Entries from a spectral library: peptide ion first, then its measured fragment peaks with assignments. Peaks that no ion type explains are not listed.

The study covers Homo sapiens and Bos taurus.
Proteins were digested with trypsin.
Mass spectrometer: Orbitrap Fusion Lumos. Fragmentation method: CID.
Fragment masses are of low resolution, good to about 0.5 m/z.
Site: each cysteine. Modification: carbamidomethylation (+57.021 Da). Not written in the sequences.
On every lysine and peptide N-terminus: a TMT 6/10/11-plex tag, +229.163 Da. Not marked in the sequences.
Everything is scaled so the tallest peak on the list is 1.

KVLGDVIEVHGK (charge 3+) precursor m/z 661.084
376.2   0.181 = y1
433.3   1.000 = y2
434.3   0.250 = y2 13C
486.3   0.899 = b5 2+
505.9   0.211 = y7 2+
535.9   0.493 = b6 2+
570.4   0.957 = y3
571.3   0.252 = y3 13C
592.9   0.508 = b7 2+
669.4   0.184 = y4
706.5   0.698 = b9 2+
775.0   0.220 = b10 2+
798.5   0.229 = y5
799.5   0.252 = b3
971.6   0.192 = b5
1010.6   0.190 = y7
1011.7   0.153 = y7 13C
Estimated probability: 99%

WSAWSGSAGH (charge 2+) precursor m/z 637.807
213.1   0.172 = y2
416.2   0.106 = b1
428.2   0.130 = y5
503.3   0.113 = b2
515.1   0.156 = y6
574.4   0.254 = b3
628.8   0.336 = prec-H2O 2+
760.4   0.196 = b4
847.4   0.223 = b5
859.4   0.087 = y9
991.5   0.254 = b7
992.4   0.164 = b7 13C
1044.4   0.091 = b8-H2O
1062.5   0.362 = b8
1063.5   0.182 = b8 13C
1119.5   1.000 = b9
1120.5   0.670 = b9 13C
Estimated probability: 99%